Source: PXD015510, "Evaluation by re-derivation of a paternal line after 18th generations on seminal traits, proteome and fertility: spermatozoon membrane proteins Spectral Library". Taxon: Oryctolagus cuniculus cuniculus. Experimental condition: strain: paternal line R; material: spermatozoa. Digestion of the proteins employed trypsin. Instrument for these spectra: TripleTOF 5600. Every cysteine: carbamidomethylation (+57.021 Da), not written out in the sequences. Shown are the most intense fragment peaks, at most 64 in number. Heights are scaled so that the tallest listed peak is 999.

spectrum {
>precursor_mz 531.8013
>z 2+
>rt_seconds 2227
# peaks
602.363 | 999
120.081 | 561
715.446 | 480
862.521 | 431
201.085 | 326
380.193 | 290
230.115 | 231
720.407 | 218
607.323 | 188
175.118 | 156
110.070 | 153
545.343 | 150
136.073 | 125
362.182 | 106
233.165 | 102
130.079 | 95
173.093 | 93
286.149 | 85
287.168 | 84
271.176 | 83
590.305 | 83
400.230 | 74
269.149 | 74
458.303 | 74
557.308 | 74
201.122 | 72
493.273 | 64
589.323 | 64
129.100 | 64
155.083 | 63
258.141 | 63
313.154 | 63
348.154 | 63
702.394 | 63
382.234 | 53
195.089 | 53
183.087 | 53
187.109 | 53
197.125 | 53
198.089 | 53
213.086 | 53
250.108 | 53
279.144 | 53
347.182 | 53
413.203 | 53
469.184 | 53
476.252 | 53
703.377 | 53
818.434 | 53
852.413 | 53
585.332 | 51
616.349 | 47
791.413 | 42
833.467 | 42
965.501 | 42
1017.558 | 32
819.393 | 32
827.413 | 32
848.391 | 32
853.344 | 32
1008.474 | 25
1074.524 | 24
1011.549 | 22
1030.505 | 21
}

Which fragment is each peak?
120.08 [imm. F], 173.09 [a2], 175.12 [y1], 201.09 [b2], 271.18 [y2-17], 348.15 [b3], 458.30 [y4], 545.34 [y5], 585.33 [y6-17], 602.36 [y6], 715.45 [y7], 862.52 [y8]

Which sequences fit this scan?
{"AEFLGSGLLR": "almost certain, 99%"}

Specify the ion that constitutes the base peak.
It is y6 at m/z 602.363: the last 6 residues (GSGLLR), charge 1+.

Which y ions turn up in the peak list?
y1, y4, y5, y6, y7 and y8.

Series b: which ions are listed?
b2 and b3.